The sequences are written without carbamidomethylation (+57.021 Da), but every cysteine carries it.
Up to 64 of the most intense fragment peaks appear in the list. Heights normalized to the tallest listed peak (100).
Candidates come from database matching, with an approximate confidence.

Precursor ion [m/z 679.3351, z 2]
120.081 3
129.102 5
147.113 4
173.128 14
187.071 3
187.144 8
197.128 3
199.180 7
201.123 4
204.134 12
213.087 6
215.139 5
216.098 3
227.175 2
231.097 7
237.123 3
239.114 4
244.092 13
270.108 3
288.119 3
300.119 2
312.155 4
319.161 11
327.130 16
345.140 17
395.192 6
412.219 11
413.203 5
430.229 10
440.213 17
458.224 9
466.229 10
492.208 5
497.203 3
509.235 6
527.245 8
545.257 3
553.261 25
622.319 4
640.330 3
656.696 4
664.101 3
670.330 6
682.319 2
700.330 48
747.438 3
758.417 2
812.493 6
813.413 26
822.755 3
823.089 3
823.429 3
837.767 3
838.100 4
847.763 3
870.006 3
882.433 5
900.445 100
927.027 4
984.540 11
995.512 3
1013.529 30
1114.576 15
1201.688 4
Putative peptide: GGETLSIFSFDGK
How sure: 99%
Modified residues: none
Theoretical neutral mass: 1356.6561 Da
Precursor error: -0.4 ppm
Intensity explained: 80%
Cleavages seen: 11 of 12
Order not shown by the fragments: none
Assigned peaks: 120.081 [imm(F)], 129.102 [y1-H2O], 147.113 [y1], 173.128 [int(LS-CO)], 187.071 [int(GE)], 187.144 [int(TL-CO)], 197.128 [int(TL-H2O)], 201.123 [int(LS)], 204.134 [y2], 213.087 [int(ET-H2O)], 215.139 [int(TL)], 216.098 [a3], 231.097 [int(ET)], 244.092 [b3], 270.108 [int(GET-H2O)], 288.119 [int(GET)], 319.161 [y3], 327.130 [b4-H2O], 345.140 [b4], 430.229 [a5], 440.213 [b5-H2O], 458.224 [b5], 466.229 [y4], 497.203 [int(FSFD)], 527.245 [b6-H2O], 545.257 [b6], 553.261 [y5], 622.319 [y11 2+], 640.330 [b7-H2O], 670.330 [precursor-H2O 2+], 682.319 [y6-H2O], 700.330 [y6], 813.413 [y7], 882.433 [y8-H2O], 900.445 [y8], 995.512 [y9-H2O], 1013.529 [y9], 1114.576 [y10]

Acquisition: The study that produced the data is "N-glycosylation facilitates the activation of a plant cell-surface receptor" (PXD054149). Sample origin: Arabidopsis thaliana. Recorded for this sample: material: seedlings, MIK2-HA gel band; genotype: 35S::MIK2-HA overexpression; time: 2 weeks; medium: 1/2 MS plates; extract: anti-HA immunoprecipitation, in-gel trypsin digest. Proteins were proteolysed with trypsin. Instrument: Orbitrap Fusion Lumos (fragmentation by HCD).